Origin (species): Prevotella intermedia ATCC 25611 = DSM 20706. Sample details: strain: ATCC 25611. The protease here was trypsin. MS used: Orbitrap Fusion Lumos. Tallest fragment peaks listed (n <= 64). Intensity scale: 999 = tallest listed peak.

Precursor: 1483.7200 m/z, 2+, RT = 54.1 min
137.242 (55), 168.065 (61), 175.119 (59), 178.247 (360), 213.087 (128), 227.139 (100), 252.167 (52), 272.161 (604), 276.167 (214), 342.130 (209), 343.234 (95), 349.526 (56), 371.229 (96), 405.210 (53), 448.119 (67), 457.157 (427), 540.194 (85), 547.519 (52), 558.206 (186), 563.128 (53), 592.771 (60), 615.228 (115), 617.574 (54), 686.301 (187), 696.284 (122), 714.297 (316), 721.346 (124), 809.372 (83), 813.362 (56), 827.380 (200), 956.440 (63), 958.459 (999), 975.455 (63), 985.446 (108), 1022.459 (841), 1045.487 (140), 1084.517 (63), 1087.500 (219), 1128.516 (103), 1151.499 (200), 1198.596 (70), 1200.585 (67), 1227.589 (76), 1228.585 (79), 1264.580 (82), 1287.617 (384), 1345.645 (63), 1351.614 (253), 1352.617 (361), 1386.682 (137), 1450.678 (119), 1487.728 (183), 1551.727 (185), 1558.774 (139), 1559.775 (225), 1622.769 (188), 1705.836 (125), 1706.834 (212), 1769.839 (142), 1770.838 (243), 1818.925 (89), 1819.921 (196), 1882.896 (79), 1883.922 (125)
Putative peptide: TGLVPDEDTGVLFATVSLEPGM(ox)SQTETR, firm
Mods: oxidation on M22; Chemical formula: C126H204N32O48S; Precursor error: +0.9 ppm; Intensity explained: 73%; Cleavages seen: 17 of 27; Observed mass: 2965.425 Da
Peak assignments:
- y1, 175.12
- b3, 272.16
- y2, 276.17
- int PDE, 342.13
- a4, 343.23
- b4, 371.23
- y3, 405.21
- int PDED, 457.16
- int PDEDT, 558.21
- int PDEDTG, 615.23
- y6, 721.35
- b8-H2O, 809.37
- b8, 827.38
- y9-CH4SO, 958.46
- b10, 985.45
- y9, 1022.46
- b11, 1084.52
- y10-CH4SO, 1087.50
- y10, 1151.50
- y11-CH4SO, 1200.59
- y11, 1264.58
- y12-CH4SO, 1287.62
- y12, 1351.61
- y12 13C, 1352.62
- y13-CH4SO, 1386.68
- y13, 1450.68
- y14-CH4SO, 1487.73
- y14, 1551.73
- y15-CH4SO, 1558.77
- y15-CH4SO 13C, 1559.78
- y15, 1622.77
- y16-CH4SO, 1705.84
- y16-CH4SO 13C, 1706.83
- y16, 1769.84
- y16 13C, 1770.84
- y17-CH4SO, 1818.93